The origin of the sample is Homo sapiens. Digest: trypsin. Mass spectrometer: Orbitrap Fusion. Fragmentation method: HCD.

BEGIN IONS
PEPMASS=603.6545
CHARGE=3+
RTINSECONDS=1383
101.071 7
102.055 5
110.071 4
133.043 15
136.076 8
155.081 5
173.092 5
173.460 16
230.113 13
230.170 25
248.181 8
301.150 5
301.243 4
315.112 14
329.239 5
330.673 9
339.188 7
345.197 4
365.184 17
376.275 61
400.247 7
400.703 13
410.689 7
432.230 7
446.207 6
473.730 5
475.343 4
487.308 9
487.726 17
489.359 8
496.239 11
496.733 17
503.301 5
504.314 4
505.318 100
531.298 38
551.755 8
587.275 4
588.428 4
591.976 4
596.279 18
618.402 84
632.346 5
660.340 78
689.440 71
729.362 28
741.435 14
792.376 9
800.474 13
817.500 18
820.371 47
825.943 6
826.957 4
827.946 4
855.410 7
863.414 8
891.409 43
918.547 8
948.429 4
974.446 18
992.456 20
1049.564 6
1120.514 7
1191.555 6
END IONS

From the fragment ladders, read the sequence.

The precursor ion (m/z 603.6545, charge 3+) has a neutral mass of 1807.942 Da.

For the y series, read from the C-terminus and start from water plus a proton (19.018):
y1 376.275: +357.257 = K(+229.16)
y2 505.318: +129.043 = E
y3 618.402: +113.084 = L/I
y4 689.440: +71.038 = A
y5 817.500: +128.060 = Q
y6 918.547: +101.047 = T
Step from the final y ion to the whole peptide (MH+): 890.40 = a gap that this step does not resolve

b ions: N-terminus first, starting mass one proton (1.007):
b1 345.197: +344.190 = D with the terminal +229.16
b2 432.230: +87.033 = S
b3 531.298: +99.068 = V
b4 660.340: +129.042 = E
b5 820.371: +160.031 = C(+57.02)
b6 891.409: +71.038 = A
b7 992.456: +101.047 = T
b8 1120.514: +128.058 = Q
b9 1191.555: +71.041 = A
Delta (MH+ - H2O - last b): 599.38 = a gap that this step does not resolve

With a calculated mass of 1807.939 Da, (tmt)-DSVEC(cam)ATQALEK(tmt) is the matched peptide. The mass differences alone cannot distinguish L from I.

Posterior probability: 99%
Peak identities: 101.071: imm Q, 102.055: imm E, 133.043: imm C(cam), 155.081: int. AT-H2O, 173.092: int. AT, 230.113: int. TQ, 230.170: tag ion, 301.150: int. ATQ, 345.197: b(1), 376.275: y(1), 400.247: y(5)-H2O 2+, 432.230: b(2), 487.308: y(2)-H2O, 503.301: a(3), 505.318: y(2), 531.298: b(3), 618.402: y(3), 632.346: a(4), 660.340: b(4), 689.440: y(4), 792.376: a(5), 800.474: y(5)-NH3, 817.500: y(5), 820.371: b(5), 863.414: a(6), 891.409: b(6), 918.547: y(6), 974.446: b(7)-H2O, 992.456: b(7), 1120.514: b(8), 1191.555: b(9)